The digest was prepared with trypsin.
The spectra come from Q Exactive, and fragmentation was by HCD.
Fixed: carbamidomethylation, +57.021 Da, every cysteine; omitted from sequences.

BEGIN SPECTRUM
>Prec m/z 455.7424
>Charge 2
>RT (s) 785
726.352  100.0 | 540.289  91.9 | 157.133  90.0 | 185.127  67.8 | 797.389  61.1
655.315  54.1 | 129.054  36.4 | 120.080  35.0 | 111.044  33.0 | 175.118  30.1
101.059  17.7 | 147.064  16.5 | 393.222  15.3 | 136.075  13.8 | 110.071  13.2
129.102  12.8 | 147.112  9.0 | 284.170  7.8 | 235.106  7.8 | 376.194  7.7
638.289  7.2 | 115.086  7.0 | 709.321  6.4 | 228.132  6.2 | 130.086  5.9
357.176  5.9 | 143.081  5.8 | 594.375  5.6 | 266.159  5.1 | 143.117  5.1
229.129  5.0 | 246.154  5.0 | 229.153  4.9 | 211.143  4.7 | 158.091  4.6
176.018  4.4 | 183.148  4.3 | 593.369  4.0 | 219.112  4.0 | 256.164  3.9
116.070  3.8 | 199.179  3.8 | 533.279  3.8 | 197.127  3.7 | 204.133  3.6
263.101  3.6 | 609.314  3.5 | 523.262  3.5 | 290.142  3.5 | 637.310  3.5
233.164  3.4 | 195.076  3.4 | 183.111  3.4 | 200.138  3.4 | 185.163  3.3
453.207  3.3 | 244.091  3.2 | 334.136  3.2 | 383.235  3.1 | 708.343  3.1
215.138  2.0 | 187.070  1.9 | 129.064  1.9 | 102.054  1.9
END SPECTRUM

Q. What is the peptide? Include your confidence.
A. IAADFFAR (prob. 99%)

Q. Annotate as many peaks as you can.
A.
115.086	int(AA-CO)
120.080	Imm-F
143.081	int(AA)
157.133	a2
158.091	y1-NH3
175.118	y1
185.127	b2
187.070	int(AD)
219.112	int(FA)
229.129	y2-NH3
235.106	int(DF-CO)
246.154	y2
256.164	b3
263.101	int(DF)
334.136	int(ADF)
376.194	y3-NH3
393.222	y3
523.262	y4-NH3
540.289	y4
637.310	y5-H2O
638.289	y5-NH3
655.315	y5
708.343	y6-H2O
709.321	y6-NH3
726.352	y6
797.389	y7

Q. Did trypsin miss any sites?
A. No, none.

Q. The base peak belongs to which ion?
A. That's y6 at m/z 726.352, in other words the last 6 residues (ADFFAR), charge 1+.

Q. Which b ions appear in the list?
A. b2 and b3.

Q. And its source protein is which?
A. Aspartate aminotransferase, mitochondrial (aatA, Q55F21, Dictyostelium discoideum), residues 135 to 142.